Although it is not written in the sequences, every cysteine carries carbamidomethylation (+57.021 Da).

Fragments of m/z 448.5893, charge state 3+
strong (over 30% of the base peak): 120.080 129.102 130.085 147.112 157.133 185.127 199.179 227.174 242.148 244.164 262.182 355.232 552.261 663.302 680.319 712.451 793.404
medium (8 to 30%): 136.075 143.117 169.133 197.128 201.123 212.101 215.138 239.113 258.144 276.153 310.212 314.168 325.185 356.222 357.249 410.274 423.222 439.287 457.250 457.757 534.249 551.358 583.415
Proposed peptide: ILQPVIQEFEK
Probability correct: 99%
Competing matches: nothing close
Monoisotopic mass: 1342.7497 Da; Mass error: -2.7 ppm; Explained intensity: 54%; Bonds covered: 8 of 10; Species: Caenorhabditis elegans; Precursor neutral mass: 1342.746 Da
Peak annotations:
ion	m/z
imm F	120.080
y1-H2O	129.102
y1-NH3	130.085
y1	147.112
int. PV-CO	169.133
int. PV	197.128
a2	199.179
b2	227.174
int. LQ	242.148
y2-H2O	258.144
y2	276.153
int. PVI	310.212
int. QPV	325.185
b3	355.232
y3	423.222
y4-H2O	534.249
b5	551.358
y4	552.261
y5	680.319
y6	793.404

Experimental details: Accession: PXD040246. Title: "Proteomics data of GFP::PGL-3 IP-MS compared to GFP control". The sample was taken from Caenorhabditis elegans. Conditions of this sample: material: embryos; treatment: heat stress (26 °C); extract: GFP-Trap immunoprecipitation. The enzyme used for digestion was trypsin. For these measurements the instrument was Orbitrap Exploris 480 and fragmentation was done by HCD.